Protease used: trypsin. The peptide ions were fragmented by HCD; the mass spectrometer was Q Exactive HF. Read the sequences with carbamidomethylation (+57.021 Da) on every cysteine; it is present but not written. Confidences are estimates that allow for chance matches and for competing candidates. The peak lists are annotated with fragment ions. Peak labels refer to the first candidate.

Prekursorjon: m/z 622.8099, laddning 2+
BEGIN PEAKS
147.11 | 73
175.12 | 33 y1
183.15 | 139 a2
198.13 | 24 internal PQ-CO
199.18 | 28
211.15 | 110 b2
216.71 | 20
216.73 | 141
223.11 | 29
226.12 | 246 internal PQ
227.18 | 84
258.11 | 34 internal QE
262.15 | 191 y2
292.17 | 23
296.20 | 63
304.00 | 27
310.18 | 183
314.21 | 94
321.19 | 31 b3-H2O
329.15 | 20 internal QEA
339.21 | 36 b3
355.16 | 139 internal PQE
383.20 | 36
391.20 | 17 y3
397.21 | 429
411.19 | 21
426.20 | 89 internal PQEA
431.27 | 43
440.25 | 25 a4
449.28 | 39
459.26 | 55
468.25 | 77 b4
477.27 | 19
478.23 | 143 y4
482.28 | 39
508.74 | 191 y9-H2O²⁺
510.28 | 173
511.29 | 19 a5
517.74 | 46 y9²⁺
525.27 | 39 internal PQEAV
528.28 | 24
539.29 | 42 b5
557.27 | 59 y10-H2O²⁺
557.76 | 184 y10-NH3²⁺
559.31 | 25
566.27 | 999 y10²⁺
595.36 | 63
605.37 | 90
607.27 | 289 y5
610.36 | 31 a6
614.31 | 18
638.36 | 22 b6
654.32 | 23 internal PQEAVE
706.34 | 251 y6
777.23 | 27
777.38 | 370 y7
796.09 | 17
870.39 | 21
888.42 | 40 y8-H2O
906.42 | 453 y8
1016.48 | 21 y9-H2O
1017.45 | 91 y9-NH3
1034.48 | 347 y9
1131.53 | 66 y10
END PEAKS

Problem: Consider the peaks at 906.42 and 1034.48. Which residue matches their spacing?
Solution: Measured gap 128.06 versus residue mass 128.06: a match to glutamine (Q).

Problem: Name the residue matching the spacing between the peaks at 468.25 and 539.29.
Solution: Delta = 71.04; match: alanine (A) (residue mass 71.04).

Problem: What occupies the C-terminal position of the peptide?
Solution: Arginine, symbol R.

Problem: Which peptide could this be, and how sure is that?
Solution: LPQEAVESESR
Assignment confidence: 99%

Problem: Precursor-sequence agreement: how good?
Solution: Since the calculated m/z is 622.8095, the error works out to +0.6 ppm.

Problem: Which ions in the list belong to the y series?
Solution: y1, y2, y3, y4, y5, y6, y7, y8, y9 and y10.

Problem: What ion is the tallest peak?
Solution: m/z 566.27 is labelled y10²⁺, which refers to the last 10 residues (PQEAVESESR), charge 2+.